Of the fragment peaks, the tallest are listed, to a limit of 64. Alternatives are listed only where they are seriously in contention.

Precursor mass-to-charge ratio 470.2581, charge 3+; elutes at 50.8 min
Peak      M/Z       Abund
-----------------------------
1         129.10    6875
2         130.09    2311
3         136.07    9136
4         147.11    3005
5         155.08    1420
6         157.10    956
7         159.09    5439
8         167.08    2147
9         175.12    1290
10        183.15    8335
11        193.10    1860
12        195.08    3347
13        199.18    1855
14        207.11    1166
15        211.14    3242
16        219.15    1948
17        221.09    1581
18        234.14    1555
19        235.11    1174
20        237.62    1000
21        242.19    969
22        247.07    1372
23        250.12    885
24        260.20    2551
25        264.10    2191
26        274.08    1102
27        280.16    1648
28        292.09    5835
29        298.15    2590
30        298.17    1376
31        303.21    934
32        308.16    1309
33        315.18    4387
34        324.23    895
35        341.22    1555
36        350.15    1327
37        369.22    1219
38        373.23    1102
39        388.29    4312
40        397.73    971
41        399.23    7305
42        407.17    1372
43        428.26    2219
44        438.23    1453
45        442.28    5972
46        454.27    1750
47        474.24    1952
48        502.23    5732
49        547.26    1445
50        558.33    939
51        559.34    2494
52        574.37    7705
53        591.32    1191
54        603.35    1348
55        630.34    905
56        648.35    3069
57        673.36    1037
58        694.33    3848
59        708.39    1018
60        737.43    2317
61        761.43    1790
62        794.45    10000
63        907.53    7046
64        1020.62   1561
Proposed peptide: [Carbamidomethyl]-M[Oxidation]SPILGYWKIK, likely, 75%
Fragment annotation:
y1 +K 147.11
y2 +I 260.20
y3 +K 388.29
y4 +W 574.37
y5 +Y 737.43
y5(2+) 369.22
y6 +G 794.45
y6(2+) 397.73
y7 +L 907.53
y7(2+) 454.27
y8 +I 1020.62
y9(2+) +P 559.34
y9(3+) 373.23
b2 +[Carbamidomethyl]-M[Oxidation]S 292.09
b4 +PI 502.23
y1-H2O 129.10
y1-NH3 130.09
y2-H2O 242.19
b2-H2O 274.08
b4-CH4SO 438.23
a2 264.10
a4 474.24
int. PI-CO 183.15
int. GY-CO 193.10
int. PI 211.14
int. GY 221.09
int. SPI-H2O 280.16
int. SPI 298.17
int. WK 315.18
int. PIL 324.23
int. YW 350.15
int. GYW 407.17
int. WKI 428.26
int. YWKI 591.32
imm Y 136.07
imm W 159.09

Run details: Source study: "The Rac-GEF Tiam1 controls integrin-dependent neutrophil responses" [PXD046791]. This sample is of Mus musculus origin. Sample conditions: material: neutrophils; treatment: fMLP; bait GST-Rac1-G15A; extract: GST-Rac1-G15A pull-down, high-pH reversed-phase fractions. Protein cleavage by trypsin. Which instrument and fragmentation? Orbitrap Fusion Lumos and HCD.